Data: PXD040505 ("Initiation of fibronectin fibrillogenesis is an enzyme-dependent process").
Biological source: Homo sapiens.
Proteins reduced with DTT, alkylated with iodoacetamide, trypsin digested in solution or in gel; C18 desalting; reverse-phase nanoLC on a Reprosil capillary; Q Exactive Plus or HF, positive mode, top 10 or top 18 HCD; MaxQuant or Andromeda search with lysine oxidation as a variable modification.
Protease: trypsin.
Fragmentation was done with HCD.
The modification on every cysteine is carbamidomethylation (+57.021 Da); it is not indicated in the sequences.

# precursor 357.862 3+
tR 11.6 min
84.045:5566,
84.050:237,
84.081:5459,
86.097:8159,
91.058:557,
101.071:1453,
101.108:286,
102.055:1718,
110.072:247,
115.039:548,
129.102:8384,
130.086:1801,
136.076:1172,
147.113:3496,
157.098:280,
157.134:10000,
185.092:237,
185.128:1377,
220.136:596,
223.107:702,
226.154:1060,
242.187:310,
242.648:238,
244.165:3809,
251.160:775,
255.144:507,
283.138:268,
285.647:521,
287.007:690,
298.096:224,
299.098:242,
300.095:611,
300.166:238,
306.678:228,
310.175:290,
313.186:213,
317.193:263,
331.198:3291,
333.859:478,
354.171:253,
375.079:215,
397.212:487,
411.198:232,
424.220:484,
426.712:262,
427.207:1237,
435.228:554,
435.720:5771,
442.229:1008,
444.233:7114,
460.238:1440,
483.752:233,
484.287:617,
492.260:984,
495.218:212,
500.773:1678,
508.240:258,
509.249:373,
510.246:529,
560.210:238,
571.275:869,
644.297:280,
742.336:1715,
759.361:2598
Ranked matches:
* AIKGNQESPK - 90%
Theoretical neutral mass: 1070.5720 Da
Bonds covered: 8 of 9
From protein: Fibronectin (FN1, P02751)
Location: 1068-1077
Protein's organism: Homo sapiens
Measured neutral mass: 1070.564 Da
Cleavage: one end was not made by the enzyme
Stretches of unproven order: G4-N5
Peak annotations: 84.045 = immonium E-H2O, 84.081 = immonium K-NH3, 86.097 = immonium L/I, 101.071 = immonium Q, 101.108 = immonium K, 102.055 = immonium E, 129.102 = y1-H2O, 130.086 = y1-NH3, 147.113 = y1, 157.098 = y3-H2O 2+, 157.134 = a2, 185.092 = int(SP), 185.128 = b2, 226.154 = y2-H2O, 242.187 = int(IK), 242.648 = b5 2+, 244.165 = y2, 285.647 = y5-H2O 2+, 300.166 = int(KGN), 306.678 = b6 2+, 313.186 = y3-H2O, 331.198 = y3, 435.228 = y8-H2O 2+, 435.720 = y8-NH3 2+, 442.229 = y4-H2O, 444.233 = y8 2+, 460.238 = y4, 484.287 = b5, 492.260 = y9-NH3 2+, 500.773 = y9 2+, 571.275 = y5-NH3, 742.336 = y7-NH3, 759.361 = y7